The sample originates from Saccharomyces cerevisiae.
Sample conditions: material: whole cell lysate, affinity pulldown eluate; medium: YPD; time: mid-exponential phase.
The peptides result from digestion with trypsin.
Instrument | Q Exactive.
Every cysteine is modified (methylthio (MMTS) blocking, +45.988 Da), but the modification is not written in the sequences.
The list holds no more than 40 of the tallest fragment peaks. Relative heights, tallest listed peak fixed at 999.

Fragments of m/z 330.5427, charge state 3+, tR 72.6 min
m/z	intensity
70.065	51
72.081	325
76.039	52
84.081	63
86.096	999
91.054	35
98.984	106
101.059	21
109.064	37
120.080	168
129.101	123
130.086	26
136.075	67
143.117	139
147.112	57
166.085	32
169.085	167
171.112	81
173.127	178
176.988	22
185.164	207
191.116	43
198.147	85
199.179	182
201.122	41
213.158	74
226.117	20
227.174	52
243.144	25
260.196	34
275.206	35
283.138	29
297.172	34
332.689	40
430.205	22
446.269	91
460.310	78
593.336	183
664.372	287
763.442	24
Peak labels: 72.081 (imm. V); 84.081 (imm. K-NH3); 86.096 (imm. L/I); 120.080 (imm. F); 129.101 (y1-H2O); 130.086 (y1-NH3); 143.117 (int VA-CO); 147.112 (y1); 171.112 (int VA); 185.164 (int LV-CO); 199.179 (a2); 213.158 (int LV); 227.174 (b2); 243.144 (int NK); 275.206 (y2); 297.172 (y5(2+)); 332.689 (y6(2+)); 446.269 (y4); 593.336 (y5); 664.372 (y6); 763.442 (y7)
Peptide call: LLVAFGNKK [0.99]
Chemical formula: C47H80N12O11
Theoretical neutral mass: 988.6070 Da
Precursor mass error: -0.7 ppm
Bonds covered: 6 of 8
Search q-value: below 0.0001
Source protein: Ribonucleoside-diphosphate reductase small chain 1 (RNR2, P09938)
Taxon: Saccharomyces cerevisiae
Measured neutral mass: 988.606 Da
Order not fixed by the main ion series: G6-N7